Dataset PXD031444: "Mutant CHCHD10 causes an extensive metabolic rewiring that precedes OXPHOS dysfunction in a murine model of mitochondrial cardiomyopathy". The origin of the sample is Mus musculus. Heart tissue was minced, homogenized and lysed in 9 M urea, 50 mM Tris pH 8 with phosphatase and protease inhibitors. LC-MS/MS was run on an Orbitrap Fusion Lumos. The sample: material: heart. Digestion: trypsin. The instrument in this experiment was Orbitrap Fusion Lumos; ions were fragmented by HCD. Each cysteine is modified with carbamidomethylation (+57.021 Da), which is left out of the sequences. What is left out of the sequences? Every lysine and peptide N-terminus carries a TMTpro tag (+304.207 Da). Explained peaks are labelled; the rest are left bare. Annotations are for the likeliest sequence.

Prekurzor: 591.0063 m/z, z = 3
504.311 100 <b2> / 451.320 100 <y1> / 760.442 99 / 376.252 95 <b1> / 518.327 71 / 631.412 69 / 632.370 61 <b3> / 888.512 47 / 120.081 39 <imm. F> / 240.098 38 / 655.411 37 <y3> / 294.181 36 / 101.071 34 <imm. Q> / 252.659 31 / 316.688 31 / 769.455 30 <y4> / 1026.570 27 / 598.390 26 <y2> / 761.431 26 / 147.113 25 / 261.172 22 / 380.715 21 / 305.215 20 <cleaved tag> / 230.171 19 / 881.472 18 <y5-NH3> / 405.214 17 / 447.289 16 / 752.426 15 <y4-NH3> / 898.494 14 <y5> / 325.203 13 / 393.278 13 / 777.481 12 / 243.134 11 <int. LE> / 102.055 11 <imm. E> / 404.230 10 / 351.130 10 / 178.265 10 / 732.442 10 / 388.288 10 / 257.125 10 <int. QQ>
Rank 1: AQQQLENGFK (99%)
Modifications: only the fixed ones; Monoisotopic mass: 1769.9921 Da; Precursor mass error: +2.8 ppm; Share of listed intensity explained: 48%; Bond coverage: 8 of 9; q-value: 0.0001; Source protein: Cdc42-interacting protein 4 (Trip10, Q8CJ53); Position in protein: 123-132; Species: Mus musculus; Neutral mass: 1769.997 Da; Order not shown by the fragments: Q4-L5